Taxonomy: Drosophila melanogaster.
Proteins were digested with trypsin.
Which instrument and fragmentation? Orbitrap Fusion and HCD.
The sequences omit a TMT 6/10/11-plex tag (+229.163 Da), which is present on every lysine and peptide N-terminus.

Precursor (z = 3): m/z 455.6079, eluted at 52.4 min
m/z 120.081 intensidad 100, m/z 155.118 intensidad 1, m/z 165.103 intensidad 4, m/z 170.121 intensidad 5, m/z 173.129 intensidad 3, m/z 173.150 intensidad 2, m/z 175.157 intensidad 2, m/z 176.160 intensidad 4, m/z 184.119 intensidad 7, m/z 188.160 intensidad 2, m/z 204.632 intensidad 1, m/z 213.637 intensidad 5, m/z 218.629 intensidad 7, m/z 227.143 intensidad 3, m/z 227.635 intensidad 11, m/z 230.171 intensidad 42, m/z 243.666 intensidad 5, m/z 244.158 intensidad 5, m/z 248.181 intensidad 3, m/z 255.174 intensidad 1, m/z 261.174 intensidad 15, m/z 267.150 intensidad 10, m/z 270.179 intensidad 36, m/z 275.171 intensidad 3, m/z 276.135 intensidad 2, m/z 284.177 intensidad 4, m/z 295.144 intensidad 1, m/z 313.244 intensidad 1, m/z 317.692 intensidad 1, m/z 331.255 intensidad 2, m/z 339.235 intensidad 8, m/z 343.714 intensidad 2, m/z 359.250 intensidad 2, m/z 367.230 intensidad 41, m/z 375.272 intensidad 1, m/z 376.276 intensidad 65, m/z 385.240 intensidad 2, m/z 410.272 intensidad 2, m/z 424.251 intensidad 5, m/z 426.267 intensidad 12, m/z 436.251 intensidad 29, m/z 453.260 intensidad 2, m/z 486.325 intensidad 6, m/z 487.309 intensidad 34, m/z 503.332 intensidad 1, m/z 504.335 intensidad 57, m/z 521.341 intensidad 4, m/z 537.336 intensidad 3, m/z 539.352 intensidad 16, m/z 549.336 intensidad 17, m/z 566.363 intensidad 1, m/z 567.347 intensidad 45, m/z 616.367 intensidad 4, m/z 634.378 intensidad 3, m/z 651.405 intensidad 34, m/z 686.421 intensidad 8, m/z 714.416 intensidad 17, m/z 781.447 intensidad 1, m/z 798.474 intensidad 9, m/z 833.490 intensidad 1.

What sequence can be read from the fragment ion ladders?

Charge 3+ and m/z 455.6079 put the neutral mass of the precursor at 1363.802 Da.

y ladder as read from the C-terminus, with water plus a proton (19.018) as the base:
y1 376.276: +357.258 = K(+229.16)
y2 504.335: +128.059 = Q
y3 651.405: +147.070 = F
y4 798.474: +147.069 = F
Gap between the last y ion and the whole peptide (MH+): 566.34 = a stretch that the mass alone does not identify

The b series goes from the N-terminus, and its starting value is a proton (1.007):
b1 367.230: +366.223 = H with the terminal +229.16
b3 567.347: +200.117 = a gap that may be L/I + S, or T + V (this step gives no order)
b4 714.416: +147.069 = F
From the end of the b ladder to the whole peptide (MH+, less water): 632.38 = a stretch that the mass alone does not identify

These singly charged ions give only part of the sequence: H[200.117 Da]FFQK.

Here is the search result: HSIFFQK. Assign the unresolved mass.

SI accounts for the 200.117 gap (calc. 200.116).
Total: 1363.802 Da calculated, 1363.802 Da from the precursor.

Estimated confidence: 0.99
Annotation:
  120.08 immonium F
  184.12 b1++
  218.63 b2-H2O++
  227.64 b2++
  230.17 tag ion
  244.16 y2-NH3++
  267.15 internal FF-CO
  275.17 b3-H2O++
  276.14 internal FQ
  284.18 b3++
  295.14 internal FF
  317.69 y3-NH3++
  339.24 a1
  359.25 y1-NH3
  367.23 b1
  376.28 y1
  426.27 a2
  436.25 b2-H2O
  486.33 y2-H2O
  487.31 y2-NH3
  504.34 y2
  539.35 a3
  549.34 b3-H2O
  567.35 b3
  634.38 y3-NH3
  651.41 y3
  686.42 a4
  714.42 b4
  781.45 y4-NH3
  798.47 y4